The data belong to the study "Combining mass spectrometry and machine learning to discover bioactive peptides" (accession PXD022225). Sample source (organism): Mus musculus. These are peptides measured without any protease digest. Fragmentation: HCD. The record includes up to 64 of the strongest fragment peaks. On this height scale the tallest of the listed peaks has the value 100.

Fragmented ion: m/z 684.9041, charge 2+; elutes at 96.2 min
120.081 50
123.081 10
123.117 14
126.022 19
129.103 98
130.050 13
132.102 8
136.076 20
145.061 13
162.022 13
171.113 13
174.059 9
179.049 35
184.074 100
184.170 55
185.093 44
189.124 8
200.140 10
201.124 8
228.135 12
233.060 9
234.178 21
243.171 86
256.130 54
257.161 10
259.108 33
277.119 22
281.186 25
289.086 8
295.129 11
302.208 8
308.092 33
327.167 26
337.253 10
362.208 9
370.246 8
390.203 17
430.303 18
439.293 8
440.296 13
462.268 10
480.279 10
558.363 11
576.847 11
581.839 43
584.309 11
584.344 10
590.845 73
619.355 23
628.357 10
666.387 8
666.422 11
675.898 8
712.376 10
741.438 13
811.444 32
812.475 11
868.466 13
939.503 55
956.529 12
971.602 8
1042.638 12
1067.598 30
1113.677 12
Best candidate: [Acetyl]-AAAAASRAVGAKLGL
Assignment confidence: 0.99
Chemical formula: C59H105N19O18
Theoretical neutral mass: 1367.7885 Da
Precursor error: +3.8 ppm
Explained intensity: 38%
Bond coverage: 11 of 14
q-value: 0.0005
Source protein: NADH dehydrogenase [ubiquinone] 1 alpha subcomplex subunit 2 (Ndufa2, Q9CQ75)
Residues: 2-16
Neutral mass: 1367.794 Da
Stretches of unproven order: A1-A2, S6-A8
Annotation: y1 = 132.10, y2 = 189.12, y3 = 302.21, y4 = 430.30, y6 = 558.36, y10 = 971.60, y11 = 1042.64, y12 = 1113.68, b2 = 185.09, b3 = 256.13, b4 = 327.17, b8 = 712.38, b9 = 811.44, b10 = 868.47, b11 = 939.50, b12 = 1067.60, b13²⁺ = 590.85, b14²⁺ = 619.36, y2-H2O = 171.11, y13-NH3²⁺ = 584.34, b13-H2O²⁺ = 581.84, a3 = 228.14, p-H2O²⁺ = 675.90, GAK internal = 257.16, GAKL internal = 370.25